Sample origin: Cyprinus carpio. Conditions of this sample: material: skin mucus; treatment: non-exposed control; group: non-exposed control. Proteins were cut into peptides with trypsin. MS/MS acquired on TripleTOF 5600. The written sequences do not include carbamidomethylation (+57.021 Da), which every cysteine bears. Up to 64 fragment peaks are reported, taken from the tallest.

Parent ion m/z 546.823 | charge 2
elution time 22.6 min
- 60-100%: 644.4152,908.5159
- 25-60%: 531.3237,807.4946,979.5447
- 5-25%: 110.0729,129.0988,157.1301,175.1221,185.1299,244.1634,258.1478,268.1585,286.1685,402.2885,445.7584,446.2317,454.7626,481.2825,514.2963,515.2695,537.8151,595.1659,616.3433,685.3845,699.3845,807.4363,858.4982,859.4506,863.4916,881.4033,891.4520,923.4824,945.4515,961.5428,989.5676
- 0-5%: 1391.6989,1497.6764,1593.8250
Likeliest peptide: LATYLEKVR (99%)
PTMs: none | Molecular formula: C50H85N13O14 | Calculated mass: 1091.6339 Da | Matched intensity: 58% | Backbone bonds with an ion: 6 of 8 | Source protein: IF rod domain-containing protein (LOC109047310, A0A8C2BDE3) | Measured neutral mass: 1091.631 Da
Fragment assignments: 908.5159 is y7, 644.4152 is y5, 531.3237 is y4, 979.5447 is y8, 175.1221 is y1, 454.7626 is y7^2+, 185.1299 is b2, 514.2963 is y4-NH3, 445.7584 is y7-H2O^2+, 481.2825 is y8-H2O^2+, 537.8151 is precursor-H2O^2+, 402.2885 is y3, 961.5428 is y8-H2O, 258.1478 is int(EK)